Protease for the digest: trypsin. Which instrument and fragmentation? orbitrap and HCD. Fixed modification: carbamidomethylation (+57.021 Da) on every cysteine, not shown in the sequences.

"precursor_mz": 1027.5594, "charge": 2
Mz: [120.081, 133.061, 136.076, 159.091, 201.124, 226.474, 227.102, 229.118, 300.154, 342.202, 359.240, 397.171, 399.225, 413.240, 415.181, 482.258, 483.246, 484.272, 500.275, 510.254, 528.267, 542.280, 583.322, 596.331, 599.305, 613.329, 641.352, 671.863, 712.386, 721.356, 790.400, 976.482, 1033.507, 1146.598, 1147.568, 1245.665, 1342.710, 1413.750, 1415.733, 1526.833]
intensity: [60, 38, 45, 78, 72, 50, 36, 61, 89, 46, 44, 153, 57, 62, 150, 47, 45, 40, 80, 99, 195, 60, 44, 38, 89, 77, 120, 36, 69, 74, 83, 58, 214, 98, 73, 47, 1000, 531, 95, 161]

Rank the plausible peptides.
EVADLIAPVLGWSQTDIAR (90%)

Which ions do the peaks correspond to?
159.09 = imm W; 201.12 = a2; 229.12 = b2; 300.15 = b3; 342.20 = DLI internal; 359.24 = y3; 397.17 = b4-H2O; 399.23 = VADL internal; 413.24 = ADLI internal; 415.18 = b4; 500.28 = a5; 510.25 = b5-H2O; 528.27 = b5; 641.35 = b6; 671.86 = y12 2+; 712.39 = b7; 790.40 = y7; 976.48 = y8; 1033.51 = y9; 1146.60 = y10; 1245.67 = y11; 1342.71 = y12; 1413.75 = y13; 1526.83 = y14

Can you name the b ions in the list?
b2, b3, b4, b5, b6 and b7.

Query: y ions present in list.
y3, y7, y8, y9, y10, y11, y12, y13 and y14.

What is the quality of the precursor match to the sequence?
The calculated m/z equals 1027.5495; accordingly, the error equals +9.7 ppm.

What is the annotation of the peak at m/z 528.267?
The peak at m/z 528.267 is the ion b5, which here means the first 5 residues (EVADL), charge 1+.